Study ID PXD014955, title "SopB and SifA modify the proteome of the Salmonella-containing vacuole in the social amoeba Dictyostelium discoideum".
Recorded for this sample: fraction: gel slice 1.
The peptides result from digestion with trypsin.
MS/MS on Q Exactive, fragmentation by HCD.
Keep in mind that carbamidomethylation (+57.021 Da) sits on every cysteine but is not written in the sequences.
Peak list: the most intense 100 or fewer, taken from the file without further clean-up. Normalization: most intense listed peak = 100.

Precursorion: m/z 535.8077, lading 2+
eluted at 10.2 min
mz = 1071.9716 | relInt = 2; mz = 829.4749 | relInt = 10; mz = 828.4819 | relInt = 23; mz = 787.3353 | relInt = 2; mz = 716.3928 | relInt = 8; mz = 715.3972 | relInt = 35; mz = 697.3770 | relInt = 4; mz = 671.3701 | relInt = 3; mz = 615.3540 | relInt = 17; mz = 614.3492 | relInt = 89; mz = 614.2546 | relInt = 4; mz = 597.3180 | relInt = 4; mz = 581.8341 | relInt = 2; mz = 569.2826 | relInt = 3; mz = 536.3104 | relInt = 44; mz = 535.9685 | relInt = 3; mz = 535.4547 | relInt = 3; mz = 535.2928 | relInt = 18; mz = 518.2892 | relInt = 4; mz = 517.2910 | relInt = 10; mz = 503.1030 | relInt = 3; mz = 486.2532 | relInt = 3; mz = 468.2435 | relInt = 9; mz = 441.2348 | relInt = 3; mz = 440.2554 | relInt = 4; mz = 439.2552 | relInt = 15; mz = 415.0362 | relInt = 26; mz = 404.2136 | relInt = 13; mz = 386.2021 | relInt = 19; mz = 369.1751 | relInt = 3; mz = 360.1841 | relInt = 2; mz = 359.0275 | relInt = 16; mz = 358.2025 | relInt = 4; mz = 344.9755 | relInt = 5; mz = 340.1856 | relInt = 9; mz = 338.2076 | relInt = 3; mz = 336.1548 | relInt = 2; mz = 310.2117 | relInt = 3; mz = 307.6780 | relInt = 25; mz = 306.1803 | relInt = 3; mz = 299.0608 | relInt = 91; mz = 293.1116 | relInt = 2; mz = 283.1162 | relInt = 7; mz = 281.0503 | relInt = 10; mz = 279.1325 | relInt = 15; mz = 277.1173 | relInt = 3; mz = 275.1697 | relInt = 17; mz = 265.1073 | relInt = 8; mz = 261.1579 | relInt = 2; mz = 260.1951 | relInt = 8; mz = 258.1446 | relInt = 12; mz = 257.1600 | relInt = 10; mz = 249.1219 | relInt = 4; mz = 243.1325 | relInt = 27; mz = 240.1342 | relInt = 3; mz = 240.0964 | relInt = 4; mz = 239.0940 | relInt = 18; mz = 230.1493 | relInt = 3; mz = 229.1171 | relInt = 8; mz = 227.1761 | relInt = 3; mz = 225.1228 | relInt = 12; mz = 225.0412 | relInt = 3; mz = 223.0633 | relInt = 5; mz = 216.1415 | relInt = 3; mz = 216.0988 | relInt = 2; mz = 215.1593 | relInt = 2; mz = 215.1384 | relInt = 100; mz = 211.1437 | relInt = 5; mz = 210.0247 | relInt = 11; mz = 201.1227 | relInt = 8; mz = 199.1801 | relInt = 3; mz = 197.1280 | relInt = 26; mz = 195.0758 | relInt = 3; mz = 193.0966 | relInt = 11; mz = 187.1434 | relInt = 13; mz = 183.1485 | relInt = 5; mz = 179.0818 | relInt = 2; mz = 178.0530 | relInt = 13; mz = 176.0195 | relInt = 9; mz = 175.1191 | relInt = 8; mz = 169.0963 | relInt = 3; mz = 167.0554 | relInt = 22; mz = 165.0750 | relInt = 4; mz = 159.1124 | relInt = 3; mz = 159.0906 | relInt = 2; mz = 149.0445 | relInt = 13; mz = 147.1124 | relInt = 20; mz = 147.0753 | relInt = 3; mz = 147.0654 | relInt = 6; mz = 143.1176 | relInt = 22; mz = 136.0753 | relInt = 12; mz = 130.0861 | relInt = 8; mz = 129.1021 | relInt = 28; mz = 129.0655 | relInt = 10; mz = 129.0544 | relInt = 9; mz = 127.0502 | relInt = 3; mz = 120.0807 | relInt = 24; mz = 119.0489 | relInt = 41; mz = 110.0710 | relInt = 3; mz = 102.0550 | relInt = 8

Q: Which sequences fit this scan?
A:
1) EIITPIEQK, probability 0.99

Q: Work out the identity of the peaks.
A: a1 102.06 | y1-H2O 129.10 | y1-NH3 130.09 | y1 147.11 | internal PI-CO 183.15 | internal II-CO 199.18 | internal PI 211.14 | a2 215.14 | a2 isotope 216.14 | b2-H2O 225.12 | internal II 227.18 | b2 243.13 | y2-H2O 257.16 | y2-NH3 258.14 | y2 275.17 | y5²⁺ 307.68 | b3-H2O 338.21 | internal PIE 340.19 | y6²⁺ 358.20 | y3-H2O 386.20 | y3 404.21 | b4-H2O 439.26 | b4-H2O isotope 440.26 | internal TPIE 441.23 | internal PIEQ 468.24 | y4 517.29 | y4 isotope 518.29 | y5-NH3 597.32 | y5 614.35 | y5 isotope 615.35 | y6 715.40 | y7 828.48

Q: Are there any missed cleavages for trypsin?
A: There are none.

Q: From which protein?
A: Eukaryotic translation initiation factor 3 subunit A (eif3A, Q86B20, Dictyostelium discoideum), residues 96 to 104.